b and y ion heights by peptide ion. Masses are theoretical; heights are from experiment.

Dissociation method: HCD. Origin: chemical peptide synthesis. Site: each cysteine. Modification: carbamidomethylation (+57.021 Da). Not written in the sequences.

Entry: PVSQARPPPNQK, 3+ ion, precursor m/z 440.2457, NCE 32
[
147.113|18 <y1>,
197.128|10 <b2>,
275.171|1 <y2>,
284.160|5 <b3>,
320.182|10 <b6 2+>,
368.709|14 <b7 2+>,
389.214|1 <y3>,
412.219|3 <b4>,
417.235|3 <b8 2+>,
418.741|2 <y7 2+>,
454.259|4 <y8 2+>,
483.256|1 <b5>,
486.267|2 <y4>,
522.783|2 <b10 2+>,
561.804|100 <y10 2+>,
583.320|1 <y5>,
611.339|37 <y11 2+>,
639.357|1 <b6>,
680.373|21 <y6>,
907.511|3 <y8>,
1044.558|3 <b10>
]

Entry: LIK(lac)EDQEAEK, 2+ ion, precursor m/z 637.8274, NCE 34
[
147.113|15 <y1>,
227.175|11 <b2>,
276.155|6 <y2>,
347.193|14 <y3>,
427.292|10 <b3>,
476.235|10 <y4>,
524.743|19 <y8 2+>,
556.334|1 <b4>,
581.285|7 <y9 2+>,
604.294|15 <y5>,
719.321|29 <y6>,
848.363|58 <y7>,
928.462|1 <b7>,
1048.479|100 <y8>,
1161.563|8 <y9>
]

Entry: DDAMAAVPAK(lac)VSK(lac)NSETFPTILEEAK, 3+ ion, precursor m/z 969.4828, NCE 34
[
147.113|16 <y1>,
218.150|61 <y2>,
231.061|40 <b2>,
302.098|91 <b3>,
347.193|16 <y3>,
433.139|23 <b4>,
450.755|4 <y8 2+>,
476.235|23 <y4>,
504.176|41 <b5>,
575.213|59 <b6>,
589.319|40 <y5>,
674.281|11 <b7>,
702.403|14 <y6>,
803.451|8 <y7>,
900.504|100 <y8>,
1047.572|36 <y9>,
1117.083|11 <y19 2+>,
1148.620|36 <y10>,
1277.662|10 <y11>,
1364.694|23 <y12>,
1478.737|23 <y13>,
1678.853|5 <y14>,
1765.885|12 <y15>,
1864.954|8 <y16>
]

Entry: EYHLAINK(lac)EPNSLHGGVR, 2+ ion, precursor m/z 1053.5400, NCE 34
[
175.119|18 <y1>,
331.209|3 <y3>,
388.230|11 <y4>,
430.172|100 <b3>,
525.289|13 <y5>,
543.256|30 <b4>,
614.293|36 <b5>,
638.373|3 <y6>,
725.405|5 <y7>,
727.377|13 <b6>,
839.448|3 <y8>,
841.420|4 <b7>,
907.487|5 <y16 2+>,
936.501|73 <y9>,
1041.536|6 <b8>,
1065.544|22 <y10>,
1170.579|4 <b9>,
1265.660|20 <y11>,
1379.703|51 <y12>,
1381.675|11 <b11>,
1492.787|27 <y13>,
1563.824|45 <y14>,
1676.908|18 <y15>
]

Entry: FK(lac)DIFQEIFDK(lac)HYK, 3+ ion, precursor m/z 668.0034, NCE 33
[
147.113|11 <y1>,
310.176|14 <y2>,
324.179|2 <y4 2+>,
348.192|36 <b2>,
362.189|5 <b5 2+>,
381.693|3 <y5 2+>,
426.219|3 <b6 2+>,
447.235|25 <y3>,
455.227|14 <y6 2+>,
463.219|69 <b3>,
490.740|3 <b7 2+>,
511.769|2 <y7 2+>,
576.303|46 <b4>,
640.320|3 <y9 2+>,
647.351|32 <y4>,
713.854|9 <y10 2+>,
723.371|21 <b5>,
762.378|34 <y5>,
827.909|4 <y12 2+>,
851.430|9 <b6>,
909.446|100 <y6>,
927.967|3 <y13 2+>,
980.472|11 <b7>,
1022.531|34 <y7>,
1151.573|33 <y8>,
1279.632|7 <y9>,
1426.700|7 <y10>
]

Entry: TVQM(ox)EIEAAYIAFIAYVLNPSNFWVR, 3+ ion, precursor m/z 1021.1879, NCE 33
[
175.119|5 <y1>,
201.123|6 <b2>,
329.182|3 <b3>,
808.410|6 <y6>,
1152.524|100 <b10>,
1265.608|30 <b11>,
1596.798|10 <b14>
]